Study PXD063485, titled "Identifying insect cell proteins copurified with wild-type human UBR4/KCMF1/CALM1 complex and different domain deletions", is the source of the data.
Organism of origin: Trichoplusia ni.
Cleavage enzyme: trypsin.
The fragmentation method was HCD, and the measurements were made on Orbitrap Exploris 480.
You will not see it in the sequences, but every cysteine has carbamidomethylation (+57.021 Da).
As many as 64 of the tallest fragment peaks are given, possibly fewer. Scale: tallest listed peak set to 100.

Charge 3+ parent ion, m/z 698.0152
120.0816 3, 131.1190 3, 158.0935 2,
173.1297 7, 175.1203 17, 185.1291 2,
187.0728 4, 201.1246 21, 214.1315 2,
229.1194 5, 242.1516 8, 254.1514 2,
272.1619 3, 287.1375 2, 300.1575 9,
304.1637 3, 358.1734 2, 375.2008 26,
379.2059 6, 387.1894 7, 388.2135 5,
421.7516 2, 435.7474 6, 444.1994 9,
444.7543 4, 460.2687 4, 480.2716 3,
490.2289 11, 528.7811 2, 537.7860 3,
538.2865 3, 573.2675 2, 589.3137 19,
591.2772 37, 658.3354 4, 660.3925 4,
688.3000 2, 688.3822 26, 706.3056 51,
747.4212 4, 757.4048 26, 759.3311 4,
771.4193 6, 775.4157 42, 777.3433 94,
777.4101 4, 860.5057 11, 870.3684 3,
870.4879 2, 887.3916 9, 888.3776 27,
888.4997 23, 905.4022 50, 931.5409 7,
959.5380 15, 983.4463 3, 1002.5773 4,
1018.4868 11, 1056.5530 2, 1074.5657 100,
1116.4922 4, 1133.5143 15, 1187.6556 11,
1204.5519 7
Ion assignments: 175.1203 -> y1 +R | 304.1637 -> y2 +E | 375.2008 -> y3 +A | 490.2289 -> y4 +D | 591.2772 -> y5 +T | 706.3056 -> y6 +D | 777.3433 -> y7 +A | 905.4022 -> y8 +Q | 1018.4868 -> y9 +L | 1133.5143 -> y10 +D | 1204.5519 -> y11 +A | 214.1315 -> b2 +GR | 460.2687 -> b4 +VF | 589.3137 -> b5 +E | 688.3822 -> b6 +V | 775.4157 -> b7 +S | 388.2135 -> b7²⁺ | 888.4997 -> b8 +L | 444.7543 -> b8²⁺ | 959.5380 -> b9 +A | 480.2716 -> b9²⁺ | 1074.5657 -> b10 +D | 537.7860 -> b10²⁺ | 1187.6556 -> b11 +L | 158.0935 -> y1-NH3 | 287.1375 -> y2-NH3 | 358.1734 -> y3-NH3 | 573.2675 -> y5-H2O | 688.3000 -> y6-H2O | 759.3311 -> y7-H2O | 887.3916 -> y8-H2O | 888.3776 -> y8-NH3 | 444.1994 -> y8-H2O²⁺ | 1116.4922 -> y10-NH3 | 757.4048 -> b7-H2O | 379.2059 -> b7-H2O²⁺ | 870.4879 -> b8-H2O | 435.7474 -> b8-H2O²⁺ | 1056.5530 -> b10-H2O | 528.7811 -> b10-H2O²⁺ | 747.4212 -> a7 | 860.5057 -> a8 | 931.5409 -> a9 | 173.1297 -> int(SL-CO) | 185.1291 -> int(LA) | 187.0728 -> int(AD) | 201.1246 -> int(SL) | 229.1194 -> int(EV) | 242.1516 -> int(LQ) | 254.1514 -> int(SLA-H2O) | 272.1619 -> int(SLA) | 300.1575 -> int(LAD) | 387.1894 -> int(SLAD) | 120.0816 -> Imm-F | 538.2865 -> b10²⁺ 13C
Call: GRVFEVSLADLQADTDAER
Confidence in the match: confident, 99%
Mods: none; Calculated monoisotopic mass: 2091.0233 Da; Mass error: +0.2 ppm; Explained intensity: 96%; Backbone bonds with an ion: 16 of 18; Protein: Small ribosomal subunit protein eS1 (LOC113498677, A0A7E5W2S7); Species: Trichoplusia ni; Residues whose order the peaks leave open: G1-R2, V3-F4